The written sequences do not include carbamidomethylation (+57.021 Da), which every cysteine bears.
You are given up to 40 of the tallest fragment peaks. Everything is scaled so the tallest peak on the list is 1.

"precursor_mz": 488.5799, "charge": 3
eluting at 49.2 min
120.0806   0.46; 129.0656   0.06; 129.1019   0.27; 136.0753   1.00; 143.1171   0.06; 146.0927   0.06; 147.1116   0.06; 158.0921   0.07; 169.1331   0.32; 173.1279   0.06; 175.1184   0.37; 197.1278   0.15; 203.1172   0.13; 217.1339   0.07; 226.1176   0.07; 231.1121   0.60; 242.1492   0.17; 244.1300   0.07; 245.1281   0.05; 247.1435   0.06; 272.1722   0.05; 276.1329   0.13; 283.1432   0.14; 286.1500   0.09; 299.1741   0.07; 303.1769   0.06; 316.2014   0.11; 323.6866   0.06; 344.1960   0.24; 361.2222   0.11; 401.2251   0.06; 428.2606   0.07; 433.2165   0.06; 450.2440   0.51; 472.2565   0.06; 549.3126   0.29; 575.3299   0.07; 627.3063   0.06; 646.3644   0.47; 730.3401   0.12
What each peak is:
ion	m/z
y1 +R	175.1184
y2 +Q	303.1769
y3 +F	450.2440
y4 +V	549.3126
y5 +P	646.3644
y5^2	323.6866
y1-NH3	158.0921
y2-NH3	286.1500
y3-NH3	433.2165
a2	283.1432
internal-PV-CO	169.1331
internal-PV	197.1278
internal-KD	244.1300
internal-VF	247.1435
internal-FQ	276.1329
internal-PVF	344.1960
internal-PVFQ	472.2565
imm F	120.0806
imm Y	136.0753
Leading candidate: YFKDTYPVFQR
Reliability: 0.99
Competing matches: none
Modified residues: none
Theoretical neutral mass: 1462.7245 Da
Precursor mass error: -4.5 ppm
Bonds covered: 5 of 10
Protein match: Midasin (Mdn1, A2ANY6)
Precursor neutral mass: 1462.718 Da
Stretches of unproven order: Y1-Y6

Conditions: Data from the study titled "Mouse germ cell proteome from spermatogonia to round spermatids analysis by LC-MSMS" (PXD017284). The sample originates from Mus musculus. Recorded for this sample: material: male germ cells; fraction: fraction 5. Protein digestion was performed with trypsin. Spectra were acquired by HCD fragmentation; the instrument was Q Exactive HF.